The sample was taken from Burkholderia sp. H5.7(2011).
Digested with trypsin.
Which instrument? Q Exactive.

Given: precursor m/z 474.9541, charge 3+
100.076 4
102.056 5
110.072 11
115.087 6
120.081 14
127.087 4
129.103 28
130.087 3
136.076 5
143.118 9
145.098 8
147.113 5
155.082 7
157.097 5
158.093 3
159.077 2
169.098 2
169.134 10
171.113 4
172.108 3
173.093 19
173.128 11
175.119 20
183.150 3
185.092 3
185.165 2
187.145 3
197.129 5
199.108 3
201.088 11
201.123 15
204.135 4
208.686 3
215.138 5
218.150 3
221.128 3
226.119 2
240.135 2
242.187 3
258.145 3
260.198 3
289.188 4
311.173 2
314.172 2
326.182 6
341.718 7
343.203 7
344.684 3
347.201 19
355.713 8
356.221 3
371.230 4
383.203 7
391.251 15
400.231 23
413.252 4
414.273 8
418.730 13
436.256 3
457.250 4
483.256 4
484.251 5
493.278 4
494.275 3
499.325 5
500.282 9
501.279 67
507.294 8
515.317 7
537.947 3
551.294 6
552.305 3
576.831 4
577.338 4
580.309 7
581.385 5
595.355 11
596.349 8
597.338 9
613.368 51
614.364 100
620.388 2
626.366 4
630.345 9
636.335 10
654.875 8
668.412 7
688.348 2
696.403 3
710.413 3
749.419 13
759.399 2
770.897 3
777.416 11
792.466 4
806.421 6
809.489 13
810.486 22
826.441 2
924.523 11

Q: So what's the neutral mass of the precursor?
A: Subtract 1.00728 from the m/z and multiply the result by 3: 1421.840 Da.

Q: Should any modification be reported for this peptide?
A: No reportable modification.

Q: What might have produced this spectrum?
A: ISGLKNPVITGPAR [very strong]

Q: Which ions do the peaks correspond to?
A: 127.087 [int. GP-CO] | 143.118 [int. GL-CO] | 155.082 [int. GP] | 158.093 [y1-NH3] | 159.077 [int. TG] | 169.098 [int. PA] | 169.134 [int. PV-CO] | 171.113 [int. GL] | 172.108 [y3++] | 173.128 [a2] | 175.119 [y1] | 187.145 [int. IT-CO] | 197.129 [int. PV] | 201.123 [b2] | 215.138 [int. IT] | 226.119 [int. GPA] | 240.135 [b3-H2O] | 242.187 [int. LK] | 258.145 [b3] | 311.173 [int. NPV] | 326.182 [y3-NH3] | 347.201 [b7-NH3++] | 355.713 [b7++] | 371.230 [b4] | 383.203 [y4-NH3] | 400.231 [y4] | 413.252 [int. GLKN] | 484.251 [y5-NH3] | 499.325 [b5] | 501.279 [y5] | 595.355 [b6-H2O] | 597.338 [y6-NH3] | 613.368 [b6] | 614.364 [y6] | 696.403 [y7-NH3] | 792.466 [b8-NH3] | 809.489 [b8] | 810.486 [y8] | 924.523 [y9]

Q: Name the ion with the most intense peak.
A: That peak, m/z 614.364, is y6: the last 6 residues (ITGPAR), charge 1+.

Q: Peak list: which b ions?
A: b2, b3, b4, b5, b6, b7 and b8.

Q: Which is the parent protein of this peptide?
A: Dihydroxy-acid dehydratase (ilvD, A0A0J5WJ41, Burkholderia cepacia), residues 396 to 409 (shared; other genes: 1).

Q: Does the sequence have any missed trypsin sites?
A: Total missed: 1 (after K5).